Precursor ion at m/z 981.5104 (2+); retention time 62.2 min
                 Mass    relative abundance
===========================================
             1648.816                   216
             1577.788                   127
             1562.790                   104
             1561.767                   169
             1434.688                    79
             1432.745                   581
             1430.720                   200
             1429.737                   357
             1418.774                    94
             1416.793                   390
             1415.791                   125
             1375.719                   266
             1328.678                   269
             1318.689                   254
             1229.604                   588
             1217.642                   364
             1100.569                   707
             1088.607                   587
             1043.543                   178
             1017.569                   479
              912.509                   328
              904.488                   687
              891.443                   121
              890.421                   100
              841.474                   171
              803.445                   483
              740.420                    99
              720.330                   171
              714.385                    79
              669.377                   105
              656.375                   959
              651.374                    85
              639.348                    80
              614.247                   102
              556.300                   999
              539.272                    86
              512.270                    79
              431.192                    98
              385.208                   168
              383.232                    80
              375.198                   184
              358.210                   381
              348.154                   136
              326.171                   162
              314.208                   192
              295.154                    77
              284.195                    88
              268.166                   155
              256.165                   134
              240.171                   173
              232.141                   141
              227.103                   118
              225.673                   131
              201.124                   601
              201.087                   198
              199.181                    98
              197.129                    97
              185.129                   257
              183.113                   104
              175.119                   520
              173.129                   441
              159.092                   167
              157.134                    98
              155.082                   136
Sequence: SLLSEGGTEALTFPALAER [0.99]
Modifications: none; Calculated mass: 1961.0106 Da; Intensity explained: 51%; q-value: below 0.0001; Species: Streptomyces peucetius; Neutral mass: 1961.006 Da
Peak labels: 175.12 is y1; 375.20 is y3; 656.38 is y6; 803.45 is y7; 904.49 is y8; 1017.57 is y9; 1088.61 is y10; 1217.64 is y11; 1318.69 is y12; 1375.72 is y13; 1432.75 is y14; 1561.77 is y15; 1648.82 is y16; 201.12 is b2; 314.21 is b3; 639.35 is y6-NH3; 183.11 is b2-H2O; 383.23 is b4-H2O; 512.27 is b5-H2O; 173.13 is a2; 157.13 is int AL-CO; 185.13 is int AL; 201.09 is int EA; 256.17 is int ALA; 385.21 is int ALAE

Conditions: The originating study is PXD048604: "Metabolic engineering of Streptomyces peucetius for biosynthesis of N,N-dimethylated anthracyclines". Taxon: Streptomyces peucetius subsp. caesius. Proteolysis was carried out with trypsin. Fragment spectra were generated by HCD and measured on Q Exactive HF.